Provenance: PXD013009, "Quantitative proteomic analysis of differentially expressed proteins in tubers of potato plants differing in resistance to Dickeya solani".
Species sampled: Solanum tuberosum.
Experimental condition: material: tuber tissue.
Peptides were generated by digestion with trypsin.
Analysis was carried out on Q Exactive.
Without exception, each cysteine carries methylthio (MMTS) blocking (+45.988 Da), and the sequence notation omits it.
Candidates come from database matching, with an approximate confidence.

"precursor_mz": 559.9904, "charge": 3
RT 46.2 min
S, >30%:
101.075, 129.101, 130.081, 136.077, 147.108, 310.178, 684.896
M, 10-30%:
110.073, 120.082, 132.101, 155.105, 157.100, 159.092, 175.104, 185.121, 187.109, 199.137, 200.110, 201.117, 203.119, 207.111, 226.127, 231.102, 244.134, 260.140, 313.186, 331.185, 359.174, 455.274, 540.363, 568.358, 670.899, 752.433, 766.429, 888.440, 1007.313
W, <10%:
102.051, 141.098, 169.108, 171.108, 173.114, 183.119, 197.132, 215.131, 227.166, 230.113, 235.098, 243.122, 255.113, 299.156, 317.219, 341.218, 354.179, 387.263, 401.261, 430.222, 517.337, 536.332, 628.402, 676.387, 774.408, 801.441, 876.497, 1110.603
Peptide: RIQGIPHLRPAEYK
Chance of being right: 0.90
Elemental formula: C76H124N24O19
Mass error: +1.1 ppm
Bonds covered: 6 of 13
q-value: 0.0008
Observed mass: 1676.949 Da
Stretches of unproven order: R1-G4, P6-H7, L8-R9, P10-E12
Fragment ions:
imm. H	110.07
y1-H2O	129.10
imm. Y	136.08
y2	310.18
b4	455.27
b9++	536.33
a5	540.36
b5	568.36
b12-NH3++	676.39
b12++	684.90
y13-H2O++	752.43
b13++	766.43
y7	876.50
y9	1110.60